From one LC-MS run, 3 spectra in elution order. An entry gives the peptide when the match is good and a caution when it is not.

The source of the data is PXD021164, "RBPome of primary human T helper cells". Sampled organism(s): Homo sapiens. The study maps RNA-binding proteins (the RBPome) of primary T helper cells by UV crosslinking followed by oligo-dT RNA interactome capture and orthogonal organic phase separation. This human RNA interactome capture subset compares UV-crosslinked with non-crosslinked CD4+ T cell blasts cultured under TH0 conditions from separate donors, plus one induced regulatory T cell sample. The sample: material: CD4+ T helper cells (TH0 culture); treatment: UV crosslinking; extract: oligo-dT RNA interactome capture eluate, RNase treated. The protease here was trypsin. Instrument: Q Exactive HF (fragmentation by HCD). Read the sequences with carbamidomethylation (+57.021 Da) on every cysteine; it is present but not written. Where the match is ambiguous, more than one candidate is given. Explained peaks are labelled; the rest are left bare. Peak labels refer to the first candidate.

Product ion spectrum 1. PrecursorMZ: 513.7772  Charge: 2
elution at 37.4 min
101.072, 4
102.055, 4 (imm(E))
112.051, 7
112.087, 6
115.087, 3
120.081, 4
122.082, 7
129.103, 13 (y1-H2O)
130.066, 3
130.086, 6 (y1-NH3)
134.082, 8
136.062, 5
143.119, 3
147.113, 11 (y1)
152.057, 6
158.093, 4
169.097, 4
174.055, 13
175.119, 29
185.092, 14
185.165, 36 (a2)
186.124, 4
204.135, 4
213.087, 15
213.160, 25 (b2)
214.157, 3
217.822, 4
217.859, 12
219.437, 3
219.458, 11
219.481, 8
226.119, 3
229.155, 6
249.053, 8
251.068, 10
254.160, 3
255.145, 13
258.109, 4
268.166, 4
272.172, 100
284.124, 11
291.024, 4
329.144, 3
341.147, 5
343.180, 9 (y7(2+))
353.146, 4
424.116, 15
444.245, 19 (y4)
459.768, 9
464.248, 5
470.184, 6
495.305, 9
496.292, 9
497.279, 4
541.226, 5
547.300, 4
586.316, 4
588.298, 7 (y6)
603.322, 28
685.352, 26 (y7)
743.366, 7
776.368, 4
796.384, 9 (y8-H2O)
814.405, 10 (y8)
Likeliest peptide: LVEPGSPAEK
Conf.: 85%
Organism: Homo sapiens | Observed mass: 1025.540 Da
Likely co-fragmented peptide: DPAGEAVDPR/2 at m/z 513.75, with 175.119 y1; 213.087 b2; 272.172 y2; 284.124 b3; 341.147 b4; 541.226 b6; 743.366 y7

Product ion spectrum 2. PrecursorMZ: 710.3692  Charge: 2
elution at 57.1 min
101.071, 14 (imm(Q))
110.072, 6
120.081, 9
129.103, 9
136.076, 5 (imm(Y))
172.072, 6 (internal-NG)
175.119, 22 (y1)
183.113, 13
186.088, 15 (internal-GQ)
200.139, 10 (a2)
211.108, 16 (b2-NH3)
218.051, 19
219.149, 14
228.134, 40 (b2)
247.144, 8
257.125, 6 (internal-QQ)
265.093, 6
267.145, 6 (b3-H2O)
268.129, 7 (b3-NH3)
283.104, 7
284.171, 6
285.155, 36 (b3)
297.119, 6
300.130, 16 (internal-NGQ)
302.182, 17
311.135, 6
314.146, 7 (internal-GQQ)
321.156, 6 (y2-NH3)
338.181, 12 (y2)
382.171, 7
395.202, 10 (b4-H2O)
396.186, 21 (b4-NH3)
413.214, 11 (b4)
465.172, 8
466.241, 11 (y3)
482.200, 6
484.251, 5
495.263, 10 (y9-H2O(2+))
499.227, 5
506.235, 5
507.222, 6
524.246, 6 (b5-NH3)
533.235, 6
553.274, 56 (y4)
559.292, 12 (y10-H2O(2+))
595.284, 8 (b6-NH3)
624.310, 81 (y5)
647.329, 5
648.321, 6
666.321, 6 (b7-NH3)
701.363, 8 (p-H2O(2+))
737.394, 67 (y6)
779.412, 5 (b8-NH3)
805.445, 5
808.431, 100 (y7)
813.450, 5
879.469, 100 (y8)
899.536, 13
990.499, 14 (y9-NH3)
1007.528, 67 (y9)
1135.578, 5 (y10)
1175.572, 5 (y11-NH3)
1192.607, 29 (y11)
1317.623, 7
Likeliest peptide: LNGQQAALASQYR
Conf.: 98%
Organism: Homo sapiens | Observed mass: 1418.724 Da

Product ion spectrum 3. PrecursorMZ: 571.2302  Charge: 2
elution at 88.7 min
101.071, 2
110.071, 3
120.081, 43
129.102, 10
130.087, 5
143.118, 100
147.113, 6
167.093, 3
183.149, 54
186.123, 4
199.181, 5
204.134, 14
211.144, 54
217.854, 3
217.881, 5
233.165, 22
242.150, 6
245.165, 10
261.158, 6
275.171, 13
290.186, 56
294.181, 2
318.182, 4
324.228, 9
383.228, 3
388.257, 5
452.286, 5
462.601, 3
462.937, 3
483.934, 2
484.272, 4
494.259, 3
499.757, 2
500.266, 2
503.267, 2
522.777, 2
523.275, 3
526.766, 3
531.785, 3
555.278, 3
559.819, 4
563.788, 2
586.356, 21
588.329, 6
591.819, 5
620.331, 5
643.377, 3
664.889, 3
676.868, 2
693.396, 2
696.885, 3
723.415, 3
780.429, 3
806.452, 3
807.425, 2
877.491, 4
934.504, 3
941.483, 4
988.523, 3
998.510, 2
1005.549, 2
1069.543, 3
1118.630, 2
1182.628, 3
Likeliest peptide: no peptide assigned
Observed mass: 1140.446 Da